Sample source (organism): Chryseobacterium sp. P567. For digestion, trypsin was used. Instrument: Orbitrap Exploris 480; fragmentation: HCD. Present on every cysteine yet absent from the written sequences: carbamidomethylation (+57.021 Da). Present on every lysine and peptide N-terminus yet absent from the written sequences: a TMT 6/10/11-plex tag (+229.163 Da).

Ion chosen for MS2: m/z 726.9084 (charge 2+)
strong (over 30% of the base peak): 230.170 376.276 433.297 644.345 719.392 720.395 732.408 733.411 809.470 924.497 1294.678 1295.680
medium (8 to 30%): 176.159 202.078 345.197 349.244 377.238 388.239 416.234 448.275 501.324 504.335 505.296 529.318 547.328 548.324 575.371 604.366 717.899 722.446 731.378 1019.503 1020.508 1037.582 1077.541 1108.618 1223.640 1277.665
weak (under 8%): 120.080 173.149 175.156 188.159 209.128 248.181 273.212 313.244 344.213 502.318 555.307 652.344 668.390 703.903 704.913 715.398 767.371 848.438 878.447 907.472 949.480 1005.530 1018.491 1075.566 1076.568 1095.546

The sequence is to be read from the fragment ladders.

Precursor record: m/z 726.9084 | charge 2+ | neutral mass 1451.802 Da.

y series, reading in from the C-terminus, initial value water plus a proton (19.018):
y1 376.276: +357.258 = K(+229.16)
y2 504.335: +128.059 = Q
y3 575.371: +71.036 = A
y4 722.446: +147.075 = F
y5 809.470: +87.024 = S
y6 924.497: +115.027 = a mass that would fit D
y7 1037.582: +113.085 = L/I
y8 1108.618: +71.036 = A
From: last y ion; to: whole peptide (MH+); difference: 344.19 = D with the terminal +229.16

b series, read from the N-terminus, starting from a proton (1.007):
b1 345.197: +344.190 = D with the terminal +229.16
b2 416.234: +71.037 = A
b3 529.318: +113.084 = L/I
b4 644.345: +115.027 = a mass that would fit D
b5 731.378: +87.033 = S
b6 878.447: +147.069 = F
b7 949.480: +71.033 = A
b8 1077.541: +128.061 = Q
From: last b ion; to: whole peptide (MH+ - H2O); difference: 357.26 = K(+229.16)

The steps fix DAL[gap 115.027]SFAQK, where a mass stands for residues that they leave open. Each L may be isoleucine.

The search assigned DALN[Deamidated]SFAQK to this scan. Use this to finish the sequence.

The gap of 115.027 is N[Deamidated], calculated 115.027.
Peptide mass: 1451.803 Da (calculated).

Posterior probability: 0.99
Annotation:
mz,ion
376.276,y1
504.335,y2
575.371,y3
722.446,y4
809.470,y5
924.497,y6
1037.582,y7
1108.618,y8
345.197,b1
416.234,b2
529.318,b3
644.345,b4
731.378,b5
878.447,b6
949.480,b7
1077.541,b8
907.472,y6-NH3
388.239,a2
501.324,a3
717.899,parent-H2O^2
120.080,Imm-F
230.170,cleaved tag